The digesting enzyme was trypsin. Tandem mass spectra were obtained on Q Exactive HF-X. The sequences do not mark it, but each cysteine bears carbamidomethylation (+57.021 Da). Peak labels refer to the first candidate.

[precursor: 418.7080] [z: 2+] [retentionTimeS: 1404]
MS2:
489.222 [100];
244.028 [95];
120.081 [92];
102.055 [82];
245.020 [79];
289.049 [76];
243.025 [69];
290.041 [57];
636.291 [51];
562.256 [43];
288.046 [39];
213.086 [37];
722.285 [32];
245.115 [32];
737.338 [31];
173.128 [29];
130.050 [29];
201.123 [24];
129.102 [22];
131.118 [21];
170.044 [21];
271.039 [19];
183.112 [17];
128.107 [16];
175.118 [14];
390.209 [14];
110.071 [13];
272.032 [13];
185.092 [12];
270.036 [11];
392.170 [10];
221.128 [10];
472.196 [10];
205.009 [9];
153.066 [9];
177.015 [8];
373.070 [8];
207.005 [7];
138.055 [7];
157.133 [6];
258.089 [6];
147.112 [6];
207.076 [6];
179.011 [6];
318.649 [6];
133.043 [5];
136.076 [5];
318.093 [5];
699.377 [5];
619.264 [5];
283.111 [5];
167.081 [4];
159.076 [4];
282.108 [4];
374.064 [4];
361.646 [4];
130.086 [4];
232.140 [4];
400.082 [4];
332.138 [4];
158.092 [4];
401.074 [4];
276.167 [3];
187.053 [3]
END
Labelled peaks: 489.222 (y4), 120.081 (imm F), 636.291 (y5), 245.115 (y4 2+), 737.338 (y6), 173.128 (a2), 201.123 (b2), 183.112 (b2-H2O), 175.118 (y1), 392.170 (y3), 472.196 (y4-NH3), 318.649 (y5 2+), 133.043 (imm C(cam)), 619.264 (y5-NH3), 232.140 (y2), 158.092 (y1-NH3)
Possible peptides: {"VTFPCGR": "99%"}
Modifications: only the fixed ones
Molecular formula: C36H57N11O10S
Precursor error: +0.5 ppm
Precursor neutral mass: 835.401 Da
Residues whose order the peaks leave open: none